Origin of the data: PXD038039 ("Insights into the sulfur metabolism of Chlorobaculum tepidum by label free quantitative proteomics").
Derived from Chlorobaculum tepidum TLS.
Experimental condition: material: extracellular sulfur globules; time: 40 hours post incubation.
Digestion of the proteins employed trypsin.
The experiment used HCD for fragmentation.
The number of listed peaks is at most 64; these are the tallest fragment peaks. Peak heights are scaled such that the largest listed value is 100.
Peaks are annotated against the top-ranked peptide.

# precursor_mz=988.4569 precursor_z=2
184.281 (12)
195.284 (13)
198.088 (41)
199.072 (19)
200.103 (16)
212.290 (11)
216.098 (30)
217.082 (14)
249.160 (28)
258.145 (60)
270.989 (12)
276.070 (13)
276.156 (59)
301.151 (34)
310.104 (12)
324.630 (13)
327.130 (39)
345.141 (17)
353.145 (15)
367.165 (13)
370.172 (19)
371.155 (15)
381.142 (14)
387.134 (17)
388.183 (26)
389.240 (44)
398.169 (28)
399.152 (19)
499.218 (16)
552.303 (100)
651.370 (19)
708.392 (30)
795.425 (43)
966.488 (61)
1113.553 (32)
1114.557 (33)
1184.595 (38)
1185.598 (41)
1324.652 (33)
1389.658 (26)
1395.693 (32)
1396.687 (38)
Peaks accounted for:
276.156: y2 +EK
389.240: y3 +I
552.303: y4 +Y
651.370: y5 +V
708.392: y6 +G
795.425: y7 +S
966.488: y9 +GN
1113.553: y10 +F
1184.595: y11 +A
301.151: b3 +TAQ
388.183: b4 +S
258.145: y2-H2O
1324.652: y13-CH4SO
1395.693: y14-CH4SO
370.172: b4-H2O
371.155: b4-NH3
499.218: b5-H2O
198.088: internal QS-H2O
199.072: internal SE-H2O
200.103: internal AQ
216.098: internal QS
217.082: internal SE
327.130: internal QSE-H2O
345.141: internal QSE
1114.557: y10 M+1
1185.598: y11 M+1
1396.687: y14-CH4SO M+1
Shortlist: {"TAQSEAGM(ox)AFGNSGVYIEK": "99%"}
Mods: oxidation on M8
Molecular formula: C84H130N22O31S
Calculated mass: 1974.8993 Da
Intensity explained: 79%
Bond coverage: 11 of 18
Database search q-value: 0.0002
Protein: Biotin carboxylase (accC, Q8KG13)
Protein's organism: Chlorobaculum tepidum
Precursor neutral mass: 1974.899 Da